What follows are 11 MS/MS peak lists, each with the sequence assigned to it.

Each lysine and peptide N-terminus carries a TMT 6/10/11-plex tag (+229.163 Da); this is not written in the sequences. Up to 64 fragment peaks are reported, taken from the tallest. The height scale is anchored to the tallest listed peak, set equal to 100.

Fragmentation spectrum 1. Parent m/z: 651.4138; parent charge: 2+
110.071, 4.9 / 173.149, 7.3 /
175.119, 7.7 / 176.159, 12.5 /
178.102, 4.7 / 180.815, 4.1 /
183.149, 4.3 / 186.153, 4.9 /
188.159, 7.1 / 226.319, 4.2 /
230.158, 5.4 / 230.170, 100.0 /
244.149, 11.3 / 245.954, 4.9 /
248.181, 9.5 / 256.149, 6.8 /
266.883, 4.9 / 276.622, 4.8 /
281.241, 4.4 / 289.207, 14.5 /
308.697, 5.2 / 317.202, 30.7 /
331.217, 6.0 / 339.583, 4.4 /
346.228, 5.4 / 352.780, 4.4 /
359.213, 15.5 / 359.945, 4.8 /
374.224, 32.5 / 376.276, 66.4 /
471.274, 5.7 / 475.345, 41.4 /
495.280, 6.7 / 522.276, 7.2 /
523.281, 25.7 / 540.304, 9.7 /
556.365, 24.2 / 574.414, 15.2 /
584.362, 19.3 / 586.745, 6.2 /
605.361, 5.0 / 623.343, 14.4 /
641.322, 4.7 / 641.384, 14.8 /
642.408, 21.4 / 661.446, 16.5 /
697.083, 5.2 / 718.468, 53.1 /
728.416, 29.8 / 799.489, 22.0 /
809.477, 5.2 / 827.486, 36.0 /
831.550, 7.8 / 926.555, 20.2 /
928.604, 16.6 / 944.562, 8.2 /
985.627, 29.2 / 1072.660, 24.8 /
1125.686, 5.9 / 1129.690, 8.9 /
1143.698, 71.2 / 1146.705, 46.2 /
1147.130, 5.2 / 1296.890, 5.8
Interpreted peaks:
- 376.276: y1 +K
- 475.345: y2 +V
- 574.414: y3 +V
- 661.446: y4 +S
- 718.468: y5 +G
- 831.550: y6 +I
- 928.604: y7 +P
- 985.627: y8 +G
- 317.202: b1 +S
- 374.224: b2 +G
- 471.274: b3 +P
- 584.362: b4 +I
- 641.384: b5 +G
- 728.416: b6 +S
- 827.486: b7 +V
- 926.555: b8 +V
- 809.477: b7-H2O
- 289.207: a1
- 346.228: a2
- 556.365: a4
- 799.489: a7
- 642.408: parent-H2O^2
- 230.170: whole tag
Candidates, best first:
  SGPIGSVVK 0.99
Formula: C53[13C]8H106N12[15N]2O16 | Precursor error: +0.8 ppm | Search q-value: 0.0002

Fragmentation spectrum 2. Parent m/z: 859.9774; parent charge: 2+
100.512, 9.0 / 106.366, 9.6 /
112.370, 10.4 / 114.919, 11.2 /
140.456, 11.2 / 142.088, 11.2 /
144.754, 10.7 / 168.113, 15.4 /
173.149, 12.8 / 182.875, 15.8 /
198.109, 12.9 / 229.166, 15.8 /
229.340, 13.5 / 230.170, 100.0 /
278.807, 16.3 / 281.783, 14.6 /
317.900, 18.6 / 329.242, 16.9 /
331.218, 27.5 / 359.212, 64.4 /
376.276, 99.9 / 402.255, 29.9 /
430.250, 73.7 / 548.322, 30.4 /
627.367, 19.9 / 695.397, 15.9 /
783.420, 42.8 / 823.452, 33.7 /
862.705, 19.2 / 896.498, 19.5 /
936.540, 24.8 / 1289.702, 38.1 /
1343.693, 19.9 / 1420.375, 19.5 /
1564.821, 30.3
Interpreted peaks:
- 376.276: y1 +K
- 548.322: y3 +GD
- 695.397: y4 +F
- 823.452: y5 +Q
- 936.540: y6 +L
- 1289.702: y10
- 359.212: b1 +E
- 430.250: b2 +A
- 783.420: b6
- 896.498: b7 +L
- 1343.693: b11
- 331.218: a1
- 402.255: a2
- 230.170: whole tag
Candidates, best first:
  EAPGAQLQFGDK 0.99
Formula: C71[13C]8H125N17[15N]2O23 | Precursor error: -0.1 ppm | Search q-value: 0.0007

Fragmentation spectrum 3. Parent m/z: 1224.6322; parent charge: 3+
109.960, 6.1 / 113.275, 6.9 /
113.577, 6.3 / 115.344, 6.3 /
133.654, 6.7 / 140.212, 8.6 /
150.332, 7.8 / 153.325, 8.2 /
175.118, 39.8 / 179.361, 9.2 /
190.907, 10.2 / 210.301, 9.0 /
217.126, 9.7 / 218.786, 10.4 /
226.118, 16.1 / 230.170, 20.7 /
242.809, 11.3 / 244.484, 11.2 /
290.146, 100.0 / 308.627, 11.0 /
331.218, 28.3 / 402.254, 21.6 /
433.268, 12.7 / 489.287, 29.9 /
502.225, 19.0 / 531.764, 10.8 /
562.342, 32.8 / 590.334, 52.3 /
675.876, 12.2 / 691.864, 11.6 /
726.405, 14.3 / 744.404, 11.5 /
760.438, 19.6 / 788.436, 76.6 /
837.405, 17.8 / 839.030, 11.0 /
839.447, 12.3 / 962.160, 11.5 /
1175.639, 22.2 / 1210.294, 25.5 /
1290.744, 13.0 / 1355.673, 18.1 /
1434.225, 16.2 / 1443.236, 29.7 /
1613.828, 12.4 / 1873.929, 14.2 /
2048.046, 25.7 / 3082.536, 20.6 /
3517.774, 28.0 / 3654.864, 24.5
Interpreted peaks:
- 175.118: y1 +R
- 290.146: y2 +D
- 502.225: y4 +PD
- 675.876: y12^2
- 726.405: y13^2 +T
- 2048.046: y19
- 3082.536: y30
- 331.218: b1 +T
- 402.254: b2 +A
- 489.287: b3 +S
- 590.334: b4 +T
- 788.436: b6 +PT
- 1434.225: y28-NH3^2
- 562.342: a4
- 760.438: a6
- 226.118: internal-PQ
- 230.170: whole tag
Candidates, best first:
  TASTPTPPQTGGGLEPQANGETPQVAVVVRPDDR 0.90
Formula: C153[13C]4H256N45[15N]O55 | Precursor error: -0.2 ppm | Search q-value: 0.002

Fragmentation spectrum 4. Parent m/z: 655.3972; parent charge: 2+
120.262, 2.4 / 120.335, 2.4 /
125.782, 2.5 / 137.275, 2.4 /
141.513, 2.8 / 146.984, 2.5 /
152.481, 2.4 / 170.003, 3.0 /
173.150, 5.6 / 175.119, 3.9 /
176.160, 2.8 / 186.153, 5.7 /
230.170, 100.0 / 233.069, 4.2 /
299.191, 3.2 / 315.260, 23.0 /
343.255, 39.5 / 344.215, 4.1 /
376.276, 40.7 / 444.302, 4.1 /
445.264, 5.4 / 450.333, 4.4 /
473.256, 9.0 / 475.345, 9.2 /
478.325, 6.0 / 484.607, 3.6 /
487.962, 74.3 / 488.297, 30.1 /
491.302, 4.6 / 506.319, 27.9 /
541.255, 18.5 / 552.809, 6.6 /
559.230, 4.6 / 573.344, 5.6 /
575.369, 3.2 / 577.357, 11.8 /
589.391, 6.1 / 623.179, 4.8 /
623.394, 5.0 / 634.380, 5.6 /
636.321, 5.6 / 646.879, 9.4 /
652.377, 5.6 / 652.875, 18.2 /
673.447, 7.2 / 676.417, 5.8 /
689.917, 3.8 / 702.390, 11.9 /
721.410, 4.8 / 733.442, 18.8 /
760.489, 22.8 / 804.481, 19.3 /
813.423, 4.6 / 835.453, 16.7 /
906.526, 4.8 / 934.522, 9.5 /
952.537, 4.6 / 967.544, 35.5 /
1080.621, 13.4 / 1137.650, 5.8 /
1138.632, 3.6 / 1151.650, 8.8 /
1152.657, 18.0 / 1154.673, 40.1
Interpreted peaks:
- 376.276: y1 +K
- 475.345: y2 +V
- 589.391: y3 +N
- 676.417: y4 +S
- 733.442: y5 +G
- 804.481: y6 +A
- 967.544: y7 +Y
- 343.255: b1 +L
- 506.319: b2 +Y
- 577.357: b3 +A
- 634.380: b4 +G
- 721.410: b5 +S
- 835.453: b6 +N
- 934.522: b7 +V
- 315.260: a1
- 478.325: a2
- 906.526: a7
- 230.170: whole tag
Candidates, best first:
  LYAGSNVK 0.99
Formula: C54[13C]8H102N12[15N]2O16 | Precursor error: -0.7 ppm | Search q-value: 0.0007

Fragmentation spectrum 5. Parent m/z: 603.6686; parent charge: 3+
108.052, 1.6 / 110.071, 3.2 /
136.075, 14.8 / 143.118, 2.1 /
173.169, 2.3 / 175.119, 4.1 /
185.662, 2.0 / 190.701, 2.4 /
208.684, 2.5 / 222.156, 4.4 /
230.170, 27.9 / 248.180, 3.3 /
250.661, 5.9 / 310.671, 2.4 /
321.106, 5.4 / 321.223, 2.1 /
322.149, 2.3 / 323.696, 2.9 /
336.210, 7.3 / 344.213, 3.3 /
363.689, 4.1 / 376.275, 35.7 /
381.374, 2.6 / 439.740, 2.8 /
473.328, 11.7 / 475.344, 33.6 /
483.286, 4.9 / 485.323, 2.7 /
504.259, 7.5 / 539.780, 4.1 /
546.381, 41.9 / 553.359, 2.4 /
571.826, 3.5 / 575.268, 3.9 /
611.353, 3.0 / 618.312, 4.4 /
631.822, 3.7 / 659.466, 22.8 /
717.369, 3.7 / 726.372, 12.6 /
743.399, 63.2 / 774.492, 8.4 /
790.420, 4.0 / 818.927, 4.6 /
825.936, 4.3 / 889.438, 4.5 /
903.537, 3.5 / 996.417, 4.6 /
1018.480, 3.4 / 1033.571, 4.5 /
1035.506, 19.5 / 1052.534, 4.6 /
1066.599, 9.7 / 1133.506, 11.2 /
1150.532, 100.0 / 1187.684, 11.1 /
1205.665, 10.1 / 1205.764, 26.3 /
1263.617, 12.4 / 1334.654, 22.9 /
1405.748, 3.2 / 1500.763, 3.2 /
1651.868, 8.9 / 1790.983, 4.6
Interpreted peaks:
- 376.275: y1 +K
- 475.344: y2 +V
- 546.381: y3 +A
- 659.466: y4 +I
- 774.492: y5 +D
- 903.537: y6 +E
- 1066.599: y7 +Y
- 344.213: b1 +N
- 250.661: b2^2 +R
- 743.399: b4 +QD
- 1035.506: b6 +YE
- 1150.532: b7 +D
- 1263.617: b8 +I
- 1334.654: b9 +A
- 717.369: b10^2 +V
- 483.286: b2-NH3
- 611.353: b3-NH3
- 726.372: b4-NH3
- 363.689: b4-NH3^2
- 889.438: b5-NH3
- 1018.480: b6-NH3
- 1133.506: b7-NH3
- 136.075: immonium Y
- 230.170: whole tag
Candidates, best first:
  NRQDYEDIAVK 0.99
Formula: C73[13C]8H131N19[15N]2O25 | Precursor error: +0.3 ppm | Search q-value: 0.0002

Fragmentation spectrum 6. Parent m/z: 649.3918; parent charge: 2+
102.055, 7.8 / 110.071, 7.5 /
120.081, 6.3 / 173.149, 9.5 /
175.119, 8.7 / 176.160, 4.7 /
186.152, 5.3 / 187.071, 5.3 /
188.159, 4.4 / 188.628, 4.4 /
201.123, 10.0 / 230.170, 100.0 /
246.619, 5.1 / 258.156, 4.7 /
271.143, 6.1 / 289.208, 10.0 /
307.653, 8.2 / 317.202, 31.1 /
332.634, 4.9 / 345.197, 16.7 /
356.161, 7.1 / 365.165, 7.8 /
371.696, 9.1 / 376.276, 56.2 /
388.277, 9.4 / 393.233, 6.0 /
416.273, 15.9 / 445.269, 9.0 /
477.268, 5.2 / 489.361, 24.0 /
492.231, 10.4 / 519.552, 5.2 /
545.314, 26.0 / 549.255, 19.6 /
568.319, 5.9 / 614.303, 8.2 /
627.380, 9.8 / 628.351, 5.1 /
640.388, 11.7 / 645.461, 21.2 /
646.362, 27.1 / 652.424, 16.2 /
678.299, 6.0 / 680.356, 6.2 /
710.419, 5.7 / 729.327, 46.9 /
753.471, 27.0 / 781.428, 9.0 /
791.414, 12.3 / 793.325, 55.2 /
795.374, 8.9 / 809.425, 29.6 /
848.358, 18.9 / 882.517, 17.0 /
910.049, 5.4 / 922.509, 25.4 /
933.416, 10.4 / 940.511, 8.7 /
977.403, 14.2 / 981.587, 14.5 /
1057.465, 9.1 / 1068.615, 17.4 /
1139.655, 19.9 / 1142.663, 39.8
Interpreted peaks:
- 376.276: y1 +K
- 489.361: y2 +L
- 652.424: y3 +Y
- 753.471: y4 +T
- 882.517: y5 +E
- 981.587: y6 +V
- 317.202: b1 +S
- 416.273: b2 +V
- 545.314: b3 +E
- 646.362: b4 +T
- 809.425: b5 +Y
- 922.509: b6 +L
- 628.351: b4-H2O
- 791.414: b5-H2O
- 289.208: a1
- 388.277: a2
- 781.428: a5
- 640.388: parent-H2O^2
- 102.055: immonium E
- 230.170: whole tag
Candidates, best first:
  SVETYLK 0.99
Formula: C54[13C]8H102N10[15N]2O17 | Precursor error: -0.3 ppm | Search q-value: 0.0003

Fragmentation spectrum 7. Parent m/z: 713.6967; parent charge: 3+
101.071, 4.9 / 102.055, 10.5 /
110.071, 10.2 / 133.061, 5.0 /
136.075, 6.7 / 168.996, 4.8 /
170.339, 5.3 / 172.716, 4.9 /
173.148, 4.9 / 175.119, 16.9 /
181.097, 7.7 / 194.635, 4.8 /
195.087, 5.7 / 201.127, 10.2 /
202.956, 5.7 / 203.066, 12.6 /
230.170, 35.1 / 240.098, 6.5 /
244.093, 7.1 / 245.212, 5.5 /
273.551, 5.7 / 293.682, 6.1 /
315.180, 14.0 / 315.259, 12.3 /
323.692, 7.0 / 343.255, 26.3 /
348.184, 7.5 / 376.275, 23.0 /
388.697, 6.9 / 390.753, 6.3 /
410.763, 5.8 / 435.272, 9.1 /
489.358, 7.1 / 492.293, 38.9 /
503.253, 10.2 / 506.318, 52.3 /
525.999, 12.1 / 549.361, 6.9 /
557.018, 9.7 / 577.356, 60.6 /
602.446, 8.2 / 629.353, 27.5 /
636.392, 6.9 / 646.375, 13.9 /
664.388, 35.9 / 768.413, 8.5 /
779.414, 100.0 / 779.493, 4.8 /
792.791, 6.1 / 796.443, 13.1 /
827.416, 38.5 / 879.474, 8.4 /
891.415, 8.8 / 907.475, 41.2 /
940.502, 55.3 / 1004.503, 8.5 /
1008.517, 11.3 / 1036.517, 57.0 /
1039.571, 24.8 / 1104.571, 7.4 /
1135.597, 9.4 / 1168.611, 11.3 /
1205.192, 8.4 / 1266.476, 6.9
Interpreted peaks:
- 175.119: y1 +R
- 435.272: y3 +FL
- 492.293: y4 +G
- 629.353: y5 +H
- 315.180: y5^2
- 388.697: y6^2 +M(+15.99)
- 891.415: y7 +D
- 1004.503: y8 +L
- 343.255: b1 +L
- 506.318: b2 +Y
- 577.356: b3 +A
- 664.388: b4 +S
- 779.414: b5 +D
- 907.475: b6 +Q
- 1036.517: b7 +E
- 827.416: y7-CH4SO
- 940.502: y8-CH4SO
- 1039.571: y9-CH4SO
- 1168.611: y10-CH4SO
- 646.375: b4-H2O
- 315.259: a1
- 549.361: a3
- 636.392: a4
- 879.474: a6
- 1008.517: a7
- 195.087: internal-HG
- 203.066: internal-SD
- 244.093: internal-DQ
- 101.071: immonium Q
- 102.055: immonium E
- 110.071: immonium H
- 136.075: immonium Y
- 230.170: whole tag
Candidates, best first:
  LYASDQEVLDM(+15.99)HGFLR 0.99
Formula: C92[13C]4H148N23[15N]O29S | Precursor error: +0.6 ppm | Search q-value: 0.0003

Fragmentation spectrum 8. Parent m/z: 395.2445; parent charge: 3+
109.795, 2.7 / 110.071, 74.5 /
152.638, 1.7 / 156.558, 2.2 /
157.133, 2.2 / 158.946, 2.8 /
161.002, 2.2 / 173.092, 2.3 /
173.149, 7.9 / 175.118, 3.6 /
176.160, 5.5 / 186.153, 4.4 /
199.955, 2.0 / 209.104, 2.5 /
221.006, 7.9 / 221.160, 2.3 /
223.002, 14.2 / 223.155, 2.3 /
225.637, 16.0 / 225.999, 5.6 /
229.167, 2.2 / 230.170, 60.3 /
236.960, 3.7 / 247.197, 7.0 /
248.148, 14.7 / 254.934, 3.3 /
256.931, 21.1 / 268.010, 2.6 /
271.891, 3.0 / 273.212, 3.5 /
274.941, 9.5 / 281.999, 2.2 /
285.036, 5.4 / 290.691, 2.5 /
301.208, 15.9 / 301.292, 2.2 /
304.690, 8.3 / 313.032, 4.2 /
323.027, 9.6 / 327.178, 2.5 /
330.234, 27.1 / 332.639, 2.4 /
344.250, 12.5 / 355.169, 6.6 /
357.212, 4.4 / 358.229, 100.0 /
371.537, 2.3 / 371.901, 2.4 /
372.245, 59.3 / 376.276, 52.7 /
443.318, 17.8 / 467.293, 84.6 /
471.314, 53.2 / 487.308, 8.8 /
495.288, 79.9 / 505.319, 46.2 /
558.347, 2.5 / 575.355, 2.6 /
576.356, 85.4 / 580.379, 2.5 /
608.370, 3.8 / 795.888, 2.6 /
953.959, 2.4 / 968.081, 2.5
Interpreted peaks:
- 376.276: y1 +K
- 505.319: y2 +E
- 576.356: y3 +A
- 357.212: y4^2 +H
- 301.208: b1 +A
- 372.245: b2 +A
- 471.314: b3 +V
- 608.370: b4 +H
- 304.690: b4^2
- 487.308: y2-H2O
- 558.347: y3-H2O
- 273.212: a1
- 344.250: a2
- 443.318: a3
- 580.379: a4
- 209.104: internal-HA
- 110.071: immonium H
- 230.170: whole tag
Candidates, best first:
  AAVHAEK 0.99
Formula: C47[13C]8H92N12[15N]2O14 | Precursor error: -0.8 ppm | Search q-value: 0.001

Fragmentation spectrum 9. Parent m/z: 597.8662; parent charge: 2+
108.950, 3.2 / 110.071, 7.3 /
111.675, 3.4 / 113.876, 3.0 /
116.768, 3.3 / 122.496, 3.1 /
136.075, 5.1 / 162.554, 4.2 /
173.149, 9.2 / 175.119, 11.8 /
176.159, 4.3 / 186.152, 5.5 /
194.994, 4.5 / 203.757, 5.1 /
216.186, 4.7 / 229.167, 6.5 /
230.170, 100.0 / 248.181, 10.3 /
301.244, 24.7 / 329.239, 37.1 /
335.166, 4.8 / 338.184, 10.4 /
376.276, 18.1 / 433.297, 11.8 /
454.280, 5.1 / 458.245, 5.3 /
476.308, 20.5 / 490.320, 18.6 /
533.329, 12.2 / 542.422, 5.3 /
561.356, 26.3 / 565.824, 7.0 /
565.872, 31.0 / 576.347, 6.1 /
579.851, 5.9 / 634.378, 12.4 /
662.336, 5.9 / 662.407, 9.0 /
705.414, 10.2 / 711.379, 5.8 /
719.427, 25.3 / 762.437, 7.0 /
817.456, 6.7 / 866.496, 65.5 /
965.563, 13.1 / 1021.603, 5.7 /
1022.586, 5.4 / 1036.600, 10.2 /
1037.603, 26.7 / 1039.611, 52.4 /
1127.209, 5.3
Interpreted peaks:
- 376.276: y1 +K
- 433.297: y2 +G
- 490.320: y3 +G
- 561.356: y4 +A
- 662.407: y5 +T
- 719.427: y6 +G
- 866.496: y7 +F
- 329.239: b1 +V
- 476.308: b2 +F
- 533.329: b3 +G
- 634.378: b4 +T
- 705.414: b5 +A
- 762.437: b6 +G
- 301.244: a1
- 230.170: whole tag
Candidates, best first:
  VFGTAGGK 0.99
Formula: C49[13C]8H93N11[15N]2O14 | Precursor error: +0.4 ppm | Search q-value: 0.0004

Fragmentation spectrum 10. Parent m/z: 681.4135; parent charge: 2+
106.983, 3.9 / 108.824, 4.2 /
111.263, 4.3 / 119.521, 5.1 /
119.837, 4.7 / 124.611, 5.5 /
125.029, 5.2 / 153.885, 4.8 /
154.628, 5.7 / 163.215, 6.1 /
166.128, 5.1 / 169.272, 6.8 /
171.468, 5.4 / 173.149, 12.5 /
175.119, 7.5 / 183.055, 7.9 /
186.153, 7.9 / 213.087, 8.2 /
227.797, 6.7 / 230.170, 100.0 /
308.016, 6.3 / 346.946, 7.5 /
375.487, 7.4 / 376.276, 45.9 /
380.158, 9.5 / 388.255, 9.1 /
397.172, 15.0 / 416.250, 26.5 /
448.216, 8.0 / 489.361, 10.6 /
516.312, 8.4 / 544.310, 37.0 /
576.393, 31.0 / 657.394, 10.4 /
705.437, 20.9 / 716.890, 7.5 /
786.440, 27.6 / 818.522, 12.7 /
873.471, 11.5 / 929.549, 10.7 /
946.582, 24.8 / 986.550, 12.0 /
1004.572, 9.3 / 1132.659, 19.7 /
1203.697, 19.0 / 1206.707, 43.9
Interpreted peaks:
- 376.276: y1 +K
- 489.361: y2 +L
- 576.393: y3 +S
- 705.437: y4 +E
- 818.522: y5 +L
- 946.582: y6 +Q
- 416.250: b1 +W
- 544.310: b2 +Q
- 657.394: b3 +L
- 786.440: b4 +E
- 873.471: b5 +S
- 986.550: b6 +L
- 929.549: y6-NH3
- 388.255: a1
- 516.312: a2
- 230.170: whole tag
Candidates, best first:
  WQLESLK 0.99
Formula: C58[13C]8H106N12[15N]2O16 | Precursor error: +0.3 ppm | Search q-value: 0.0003

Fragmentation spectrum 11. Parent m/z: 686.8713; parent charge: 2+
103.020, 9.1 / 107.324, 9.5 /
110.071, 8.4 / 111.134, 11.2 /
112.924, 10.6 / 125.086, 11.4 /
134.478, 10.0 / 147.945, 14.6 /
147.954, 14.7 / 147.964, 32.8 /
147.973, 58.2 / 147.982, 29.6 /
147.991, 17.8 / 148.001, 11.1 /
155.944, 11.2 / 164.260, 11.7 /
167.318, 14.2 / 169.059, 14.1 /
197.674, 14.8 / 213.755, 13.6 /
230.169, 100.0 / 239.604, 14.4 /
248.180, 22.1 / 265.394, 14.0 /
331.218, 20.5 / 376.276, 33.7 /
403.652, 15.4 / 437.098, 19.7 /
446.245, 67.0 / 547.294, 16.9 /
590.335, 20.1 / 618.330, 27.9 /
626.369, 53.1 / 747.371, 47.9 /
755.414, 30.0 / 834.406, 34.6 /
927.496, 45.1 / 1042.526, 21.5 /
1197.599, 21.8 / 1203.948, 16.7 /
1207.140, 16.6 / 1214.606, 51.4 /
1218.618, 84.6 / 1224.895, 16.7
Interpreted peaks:
- 376.276: y1 +K
- 626.369: y3 +SY
- 755.414: y4 +E
- 927.496: y6 +TA
- 1042.526: y7 +D
- 331.218: b1 +T
- 446.245: b2 +D
- 547.294: b3 +T
- 618.330: b4 +A
- 747.371: b5 +E
- 834.406: b6 +S
- 590.335: a4
- 230.169: whole tag
Candidates, best first:
  TDTAESYK 0.99
Formula: C54[13C]8H99N11[15N]2O21 | Precursor error: -0.5 ppm | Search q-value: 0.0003

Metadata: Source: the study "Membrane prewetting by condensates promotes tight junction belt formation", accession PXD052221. The sample comes from Canis lupus familiaris. The protein sample was treated with trypsin for digestion. Mass spectrometer: Orbitrap Fusion Lumos.